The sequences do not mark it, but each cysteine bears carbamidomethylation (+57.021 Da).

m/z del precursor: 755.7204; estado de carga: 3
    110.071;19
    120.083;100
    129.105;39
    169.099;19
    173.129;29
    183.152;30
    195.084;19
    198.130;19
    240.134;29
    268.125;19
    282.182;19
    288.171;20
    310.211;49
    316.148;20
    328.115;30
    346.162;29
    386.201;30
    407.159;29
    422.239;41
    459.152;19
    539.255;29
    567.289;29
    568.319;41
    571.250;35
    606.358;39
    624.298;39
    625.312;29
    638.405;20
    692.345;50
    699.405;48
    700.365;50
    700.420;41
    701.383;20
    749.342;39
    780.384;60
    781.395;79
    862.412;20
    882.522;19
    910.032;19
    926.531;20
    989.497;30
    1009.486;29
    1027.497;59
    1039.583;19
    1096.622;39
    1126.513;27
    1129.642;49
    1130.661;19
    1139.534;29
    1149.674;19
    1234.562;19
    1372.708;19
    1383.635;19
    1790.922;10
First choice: LPVVM(+15.99)GSPDDVQEYIAIFQK
Reliability: probable, 90%
Competing matches: none
Elemental formula: C103H161N23O32S | Calculated monoisotopic mass: 2264.1399 Da | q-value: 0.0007 | Measured neutral mass: 2264.139 Da | Order not fixed by the main ion series: L1-V3, V4-S7, P8-E13, Y14-I15, A16-I17, F18-K20
Ion assignments: 120.083 imm(F), 183.152 a2, 310.211 b3, 328.115 internal-PDD, 422.239 y3, 606.358 y5, 700.365 b7, 882.522 y7, 1383.635 b13

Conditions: Sample from Cyprinus carpio. The peptides come from proteins digested with trypsin. The mass spectrometer used for acquisition was TripleTOF 5600.